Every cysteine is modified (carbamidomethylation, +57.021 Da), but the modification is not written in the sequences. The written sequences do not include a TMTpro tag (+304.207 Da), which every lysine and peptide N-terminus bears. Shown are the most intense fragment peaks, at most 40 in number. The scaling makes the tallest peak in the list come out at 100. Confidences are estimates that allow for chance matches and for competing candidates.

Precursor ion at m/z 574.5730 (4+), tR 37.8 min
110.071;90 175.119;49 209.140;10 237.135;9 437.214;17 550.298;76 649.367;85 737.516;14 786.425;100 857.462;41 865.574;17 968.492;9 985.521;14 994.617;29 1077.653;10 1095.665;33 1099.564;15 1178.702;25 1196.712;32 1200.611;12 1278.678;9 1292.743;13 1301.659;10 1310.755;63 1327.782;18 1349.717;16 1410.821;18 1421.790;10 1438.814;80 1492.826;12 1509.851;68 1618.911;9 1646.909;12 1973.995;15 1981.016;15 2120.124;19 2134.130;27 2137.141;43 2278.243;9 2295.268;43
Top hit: KQETTNQAHVLFDR [near certain, 99%]
PTMs: only the fixed ones | Intensity explained: 86% | Cleavages seen: 12 of 13 | Precursor neutral mass: 2294.263 Da
Matched peaks:
175.119: y1
437.214: y3
550.298: y4
649.367: y5
786.425: y6
857.462: y7
985.521: y8
1099.564: y9
1200.611: y10
1301.659: y11
737.516: b1
865.574: b2
994.617: b3
1095.665: b4
1196.712: b5
1310.755: b6
1438.814: b7
1509.851: b8
1646.909: b9
968.492: y8-NH3
1077.653: b4-H2O
1178.702: b5-H2O
1292.743: b6-H2O
1421.790: b7-NH3
1492.826: b8-NH3
1410.821: a7
1618.911: a9
2295.268: parent
209.140: int(HV-CO)
237.135: int(HV)
110.071: immonium H

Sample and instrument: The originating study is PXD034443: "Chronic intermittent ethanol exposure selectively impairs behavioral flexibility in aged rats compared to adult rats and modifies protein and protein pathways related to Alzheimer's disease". Taxonomy: Rattus norvegicus. Digested with trypsin. The peptides were measured on Q Exactive HF.